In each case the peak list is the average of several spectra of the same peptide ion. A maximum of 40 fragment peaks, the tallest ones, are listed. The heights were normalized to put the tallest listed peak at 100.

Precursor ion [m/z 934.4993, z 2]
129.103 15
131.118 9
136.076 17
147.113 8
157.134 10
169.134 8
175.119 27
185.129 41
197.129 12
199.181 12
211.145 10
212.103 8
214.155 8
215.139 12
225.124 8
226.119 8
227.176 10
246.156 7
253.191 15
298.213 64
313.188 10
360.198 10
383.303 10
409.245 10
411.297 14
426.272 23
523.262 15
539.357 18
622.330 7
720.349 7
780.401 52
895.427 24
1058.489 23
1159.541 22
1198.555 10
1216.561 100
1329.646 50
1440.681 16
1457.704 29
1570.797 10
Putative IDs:
1) LAIIQLGTYDGTVYNAR (99%)
Modified residues: none
Theoretical neutral mass: 1866.9840 Da
Share of listed intensity explained: 82%
Bond coverage: 14 of 16
Species: Escherichia coli
Assignments: 136.076 [imm Y], 157.134 [a2], 175.119 [y1], 185.129 [b2], 199.181 [internal-II-CO], 227.176 [internal-II], 246.156 [y2], 298.213 [b3], 360.198 [y3], 383.303 [a4], 411.297 [b4], 426.272 [internal-AIIQ], 523.262 [y4], 539.357 [b5], 622.330 [y5], 720.349 [y13-H2O^2], 780.401 [y7], 895.427 [y8], 1058.489 [y9], 1159.541 [y10], 1198.555 [y11-H2O], 1216.561 [y11], 1329.646 [y12], 1440.681 [y13-NH3], 1457.704 [y13], 1570.797 [y14]

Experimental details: Organism(s): Escherichia coli. Fragmented by HCD.